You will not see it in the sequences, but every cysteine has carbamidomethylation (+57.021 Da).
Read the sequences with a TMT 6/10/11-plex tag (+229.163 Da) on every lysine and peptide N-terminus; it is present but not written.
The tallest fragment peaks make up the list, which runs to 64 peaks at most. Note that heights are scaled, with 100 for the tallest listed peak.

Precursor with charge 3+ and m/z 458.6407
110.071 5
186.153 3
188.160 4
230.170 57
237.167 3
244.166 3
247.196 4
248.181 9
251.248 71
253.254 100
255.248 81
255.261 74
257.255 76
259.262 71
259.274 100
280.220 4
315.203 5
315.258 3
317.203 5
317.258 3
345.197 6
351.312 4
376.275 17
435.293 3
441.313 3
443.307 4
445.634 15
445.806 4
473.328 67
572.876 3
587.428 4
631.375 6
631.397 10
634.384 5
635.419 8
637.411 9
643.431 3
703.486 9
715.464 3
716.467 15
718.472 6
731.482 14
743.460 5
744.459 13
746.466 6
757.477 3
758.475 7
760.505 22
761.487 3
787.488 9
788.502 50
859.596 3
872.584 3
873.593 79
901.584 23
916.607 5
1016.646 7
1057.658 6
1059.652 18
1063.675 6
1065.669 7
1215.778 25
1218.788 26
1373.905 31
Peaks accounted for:
a5+ 873.593
y2+ 473.328
intact tag 230.170
b4+ 788.502
p+ 1373.905
b5+ 901.584
a4+ 760.505
y1+ 376.275
b3+ 731.482
a3+ 703.486
y6+ 787.488
b1+ 587.428
y2++ 237.167
y4+ 643.431
Match: KSGGLPK
Confidence: highly likely
Other candidates: none
Mods: only the fixed ones
Calculated monoisotopic mass: 1372.9011 Da
Precursor mass error: -0.6 ppm
Organism: Mytilus galloprovincialis
Measured neutral mass: 1372.900 Da

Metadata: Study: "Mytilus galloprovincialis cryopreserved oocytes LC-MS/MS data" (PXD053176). Sample organism: Mytilus galloprovincialis. Experimental condition: material: oocytes; multiplexed conditions: seawater control, DMSO 1.5 M, ethylene glycol 1.5 M, each cryoprotectant with flash freezing or monitored slow freezing; fraction: 7. Digest: trypsin. The instrument used was LTQ Orbitrap Elite.